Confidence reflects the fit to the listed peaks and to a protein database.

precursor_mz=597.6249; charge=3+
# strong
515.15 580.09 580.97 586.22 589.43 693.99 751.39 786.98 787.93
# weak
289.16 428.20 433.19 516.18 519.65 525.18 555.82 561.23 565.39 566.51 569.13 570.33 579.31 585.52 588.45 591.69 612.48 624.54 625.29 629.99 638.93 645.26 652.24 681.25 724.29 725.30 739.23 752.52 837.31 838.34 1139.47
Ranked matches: {"RAFGEYLSQSHPENR": 0.99}
Modifications: none; Formula: C77H115N25O25; Monoisotopic mass: 1789.8496 Da; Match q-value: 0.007; Organism: Homo sapiens; Peptide ends: one end was not made by the enzyme; Residues the ladder does not order: R1-E5, S8-Q9, P12-E13, N14-R15
Ions assigned: y2 = 289.16, y4 = 515.15, y4 isotope = 516.18, y9-H2O^2 = 525.18, b5 = 561.23, precursor-H2O^3 = 591.69, b11-H2O^2 = 629.99, b11^2 = 638.93, y5 = 652.24, b6 = 724.29, b6 isotope = 725.30, y6 = 739.23, b7 = 837.31, b7 isotope = 838.34, b10 = 1139.47

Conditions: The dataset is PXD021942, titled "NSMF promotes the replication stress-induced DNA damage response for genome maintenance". Material from Homo sapiens was analysed. Sample conditions: strain: HEK293T; material: cell lysate; extract: FLAG-M2 immunoprecipitation, in-gel digest. The protease here was trypsin. Instrument: Orbitrap Fusion Lumos; fragmentation: CID. Fragment tolerance: 0.5 m/z.